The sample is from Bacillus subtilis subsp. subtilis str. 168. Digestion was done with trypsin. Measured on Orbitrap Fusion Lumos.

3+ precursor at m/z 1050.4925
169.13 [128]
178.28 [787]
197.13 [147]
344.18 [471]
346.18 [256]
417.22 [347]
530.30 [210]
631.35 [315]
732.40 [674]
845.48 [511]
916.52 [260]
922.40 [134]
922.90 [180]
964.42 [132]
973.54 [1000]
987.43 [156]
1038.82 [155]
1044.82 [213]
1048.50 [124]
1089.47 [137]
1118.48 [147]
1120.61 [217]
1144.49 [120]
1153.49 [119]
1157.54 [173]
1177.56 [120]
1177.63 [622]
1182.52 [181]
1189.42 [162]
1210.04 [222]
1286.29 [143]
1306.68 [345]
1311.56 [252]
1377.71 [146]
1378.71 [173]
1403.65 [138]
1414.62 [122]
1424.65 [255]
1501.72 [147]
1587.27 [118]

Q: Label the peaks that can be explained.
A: y4+ at 346.18, y5+ at 417.22, y6+ at 530.30, y7+ at 631.35, y8+ at 732.40, y9+ at 845.48, y10+ at 916.52, y11+ at 973.54, y12+ at 1120.61, y13+ at 1177.63, y14+ at 1306.68, y15+ at 1377.71, b8+ at 964.42, b10+ at 1182.52, b11+ at 1311.56, b12+ at 1424.65, b16++ at 922.40, b21-NH3++ at 1144.49, precursor-NH3+++ at 1044.82, b16++ isotope at 922.90, y15+ isotope at 1378.71

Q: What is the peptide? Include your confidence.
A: {"GLDYYNHTAFEIM(ox)SNAEGFGAITTLAGGGR": 0.99}

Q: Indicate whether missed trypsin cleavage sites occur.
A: No missed sites.

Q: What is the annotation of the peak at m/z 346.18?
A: m/z: 346.18 | Ion: y4+ | Description: the last 4 residues (GGGR), charge 1+

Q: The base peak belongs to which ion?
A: For m/z 973.54, the assignment is y11+: the last 11 residues (GAITTLAGGGR), charge 1+.

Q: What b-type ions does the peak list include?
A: b8, b10, b11, b12 and b16.